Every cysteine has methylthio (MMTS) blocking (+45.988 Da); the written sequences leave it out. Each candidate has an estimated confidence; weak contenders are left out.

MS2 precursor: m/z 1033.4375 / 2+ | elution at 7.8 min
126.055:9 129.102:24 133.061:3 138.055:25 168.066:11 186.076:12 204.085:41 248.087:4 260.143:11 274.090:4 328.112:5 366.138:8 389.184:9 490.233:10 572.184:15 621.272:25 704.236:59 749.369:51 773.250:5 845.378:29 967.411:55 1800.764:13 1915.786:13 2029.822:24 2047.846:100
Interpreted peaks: 133.06: y1 | 248.09: y2 | 260.14: b2 | 328.11: PDD internal | 389.18: b3 | 490.23: b4 | 572.18: PDDED internal | 621.27: b5 | 704.24: y6 | 749.37: b6 | 845.38: b15++ | 967.41: b17++ | 1800.76: b16-H2O
Call: MKETMKPSVENSPDDEDN
Reliability: firm, 99%
Modified residues: none; Formula: C82H132N22O36S2; Calculated mass: 2064.8616 Da; Precursor mass error: -0.6 ppm; Cleavages seen: 9 of 17; Neutral mass: 2064.860 Da; Peptide ends: one end was not made by the enzyme; Order not fixed by the main ion series: M1-K2, P7-S12, P13-D15

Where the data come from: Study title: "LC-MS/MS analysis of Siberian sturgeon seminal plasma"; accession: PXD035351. Material from Acipenser baerii was analysed. Conditions of this sample: material: seminal plasma; treatment: LH-RH injection. enzyme=trypsin. Measurements were performed with Orbitrap Exploris 480 as the instrument.